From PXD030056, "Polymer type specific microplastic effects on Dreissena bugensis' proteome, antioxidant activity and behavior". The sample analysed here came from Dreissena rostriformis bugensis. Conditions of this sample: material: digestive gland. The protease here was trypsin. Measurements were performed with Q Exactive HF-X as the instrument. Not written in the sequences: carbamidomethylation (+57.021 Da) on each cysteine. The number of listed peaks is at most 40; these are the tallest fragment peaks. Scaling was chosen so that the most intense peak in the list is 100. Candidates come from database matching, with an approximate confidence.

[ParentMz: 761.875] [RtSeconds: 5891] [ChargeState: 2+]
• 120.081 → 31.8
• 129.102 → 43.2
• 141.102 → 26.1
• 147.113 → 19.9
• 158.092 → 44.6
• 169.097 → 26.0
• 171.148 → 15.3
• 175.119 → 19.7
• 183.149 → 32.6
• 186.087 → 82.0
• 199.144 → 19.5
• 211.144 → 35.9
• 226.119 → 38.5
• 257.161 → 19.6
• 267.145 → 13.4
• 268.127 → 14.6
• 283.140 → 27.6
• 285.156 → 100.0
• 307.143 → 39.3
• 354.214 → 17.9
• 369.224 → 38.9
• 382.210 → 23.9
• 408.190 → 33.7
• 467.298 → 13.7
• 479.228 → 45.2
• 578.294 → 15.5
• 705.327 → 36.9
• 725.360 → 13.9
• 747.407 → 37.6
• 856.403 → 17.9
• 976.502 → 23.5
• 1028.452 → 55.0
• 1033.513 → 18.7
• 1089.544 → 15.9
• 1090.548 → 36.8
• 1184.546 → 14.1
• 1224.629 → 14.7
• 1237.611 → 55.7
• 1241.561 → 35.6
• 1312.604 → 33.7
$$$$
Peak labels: y1 +K 147.113; y2 +C 307.143; y3 +T 408.190; y4 +A 479.228; y5 +V 578.294; y6 +F 725.360; y7 +M 856.403; y9 +GD 1028.452; y11 +GV 1184.546; y12 +G 1241.561; y13 +A 1312.604; y14^2 +P 705.327; b2 +LP 211.144; y1-H2O 129.102; a2 183.149; int(AGG) 186.087; int(PAG) 226.119; int(PAGG) 283.140; int(AGGV) 285.156; int(PAGGV) 382.210; F immonium 120.081
Likeliest peptide: LPAGGVGDMFVATCK (99%)
Modified residues: only the fixed ones | Calculated mass: 1521.7320 Da | Share of listed intensity explained: 62% | Neutral mass: 1521.735 Da | Residues the ladder does not order: G5-V6, G7-D8